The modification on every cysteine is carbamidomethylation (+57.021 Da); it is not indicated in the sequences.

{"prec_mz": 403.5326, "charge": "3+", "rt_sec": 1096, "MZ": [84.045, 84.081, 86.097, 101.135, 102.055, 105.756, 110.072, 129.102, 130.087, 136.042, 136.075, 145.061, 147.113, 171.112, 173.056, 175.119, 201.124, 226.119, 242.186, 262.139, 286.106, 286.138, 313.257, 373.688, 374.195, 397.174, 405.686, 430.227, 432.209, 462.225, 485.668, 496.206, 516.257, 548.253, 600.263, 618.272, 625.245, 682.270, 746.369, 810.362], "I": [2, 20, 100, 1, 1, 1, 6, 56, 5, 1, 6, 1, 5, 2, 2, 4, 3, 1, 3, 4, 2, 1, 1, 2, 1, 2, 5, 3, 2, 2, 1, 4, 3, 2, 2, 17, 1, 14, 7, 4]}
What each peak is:
147.113 → y1 +K
262.139 → y2 +D
496.206 → y4 +SM(ox)
625.245 → y5 +E
682.270 → y6 +G
810.362 → y7 +K
405.686 → y7 2+
462.225 → y8 2+ +I
548.253 → y10 2+ +GD
171.112 → b2 +IG
286.138 → b3 +D
129.102 → y1-H2O
130.087 → y1-NH3
432.209 → y4-CH4SO
618.272 → y6-CH4SO
746.369 → y7-CH4SO
373.688 → y7-CH4SO 2+
397.174 → y7-NH3 2+
430.227 → y8-CH4SO 2+
145.061 → int(GD-CO)
173.056 → int(GD)
242.186 → int(IK)
84.045 → E-H2O immonium
84.081 → K-NH3 immonium
86.097 → L/I immonium
102.055 → E immonium
ID: IGDIKGESM(ox)DK - 0.99
Modified residues: oxidation on M9 | Calculated monoisotopic mass: 1207.5755 Da | Bond coverage: 9 of 10 | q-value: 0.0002 | Precursor neutral mass: 1207.576 Da | Order not fixed by the main ion series: S8-M9

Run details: The protein sample was treated with trypsin for digestion. Recorded with HCD fragmentation (instrument: Q Exactive).